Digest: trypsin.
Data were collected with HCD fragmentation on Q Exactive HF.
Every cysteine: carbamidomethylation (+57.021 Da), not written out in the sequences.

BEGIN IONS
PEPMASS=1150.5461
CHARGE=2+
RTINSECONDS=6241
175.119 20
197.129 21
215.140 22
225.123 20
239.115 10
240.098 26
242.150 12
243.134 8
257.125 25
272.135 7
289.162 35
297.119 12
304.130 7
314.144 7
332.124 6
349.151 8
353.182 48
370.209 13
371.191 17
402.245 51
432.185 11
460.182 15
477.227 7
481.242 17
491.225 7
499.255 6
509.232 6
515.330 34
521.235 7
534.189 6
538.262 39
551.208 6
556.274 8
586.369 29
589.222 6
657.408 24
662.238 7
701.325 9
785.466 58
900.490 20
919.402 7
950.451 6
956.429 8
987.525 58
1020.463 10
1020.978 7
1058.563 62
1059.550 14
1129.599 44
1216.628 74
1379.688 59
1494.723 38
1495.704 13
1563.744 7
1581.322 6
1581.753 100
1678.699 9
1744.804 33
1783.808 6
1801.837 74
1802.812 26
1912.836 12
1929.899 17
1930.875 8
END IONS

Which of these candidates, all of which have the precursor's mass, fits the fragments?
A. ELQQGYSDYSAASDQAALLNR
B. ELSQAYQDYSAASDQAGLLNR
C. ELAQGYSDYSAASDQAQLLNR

Answer A: ELQQGYSDYSAASDQAALLNR. Counting the matched b and y ions gives 22 for A, 5 for B and 7 for C.

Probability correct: 99%
Identified fragments: y1 (175.119), a2 (215.140), b2-H2O (225.123), int. LQ (242.150), b2 (243.134), int. QQ (257.125), y2-NH3 (272.135), y2 (289.162), int. QQG (314.144), int. QGY (349.151), b3-H2O (353.182), int. LQQ (370.209), b3 (371.191), y3 (402.245), b4-H2O (481.242), b4 (499.255), y4 (515.330), b5-H2O (538.262), b5 (556.274), y5 (586.369), y6 (657.408), b6-H2O (701.325), y7 (785.466), y8 (900.490), y9 (987.525), y19-NH3++ (1020.978), y10 (1058.563), y11 (1129.599), y12 (1216.628), y13 (1379.688), y14 (1494.723), y15-H2O (1563.744), y15 (1581.753), y16 (1744.804), y17-H2O (1783.808), y17 (1801.837), y18 (1929.899)